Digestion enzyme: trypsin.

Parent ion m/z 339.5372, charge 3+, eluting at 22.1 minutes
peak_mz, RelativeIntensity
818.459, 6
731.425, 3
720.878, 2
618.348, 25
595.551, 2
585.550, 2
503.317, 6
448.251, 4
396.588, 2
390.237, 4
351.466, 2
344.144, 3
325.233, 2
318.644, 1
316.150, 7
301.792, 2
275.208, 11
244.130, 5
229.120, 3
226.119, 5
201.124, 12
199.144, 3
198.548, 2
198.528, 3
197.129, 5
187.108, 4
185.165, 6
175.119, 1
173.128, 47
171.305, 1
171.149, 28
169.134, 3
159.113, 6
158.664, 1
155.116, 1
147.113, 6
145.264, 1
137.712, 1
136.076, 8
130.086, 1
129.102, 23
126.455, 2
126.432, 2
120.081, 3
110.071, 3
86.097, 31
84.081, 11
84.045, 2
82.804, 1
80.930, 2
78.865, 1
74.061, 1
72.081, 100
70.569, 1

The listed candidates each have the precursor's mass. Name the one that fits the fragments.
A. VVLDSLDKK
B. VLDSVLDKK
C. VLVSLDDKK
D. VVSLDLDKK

Option D, VVSLDLDKK. b and y ions that find a matching peak: 7 for A, 5 for B, 5 for C and 9 for D.

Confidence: 0.99
Peak annotations: 72.081 imm. V; 74.061 y(1)(2+); 84.081 imm. K-NH3; 86.097 imm. L/I; 129.102 y(1)-H2O; 130.086 y(1)-NH3; 147.113 y(1); 171.149 a(2); 173.128 internal-SL-CO; 187.108 y(3)-NH3(2+); 199.144 b(2); 201.124 internal-SL; 229.120 internal-LD; 244.130 internal-DK; 275.208 y(2); 316.150 internal-SLD; 344.144 internal-DLD; 390.237 y(3); 503.317 y(4); 618.348 y(5); 731.425 y(6); 818.459 y(7)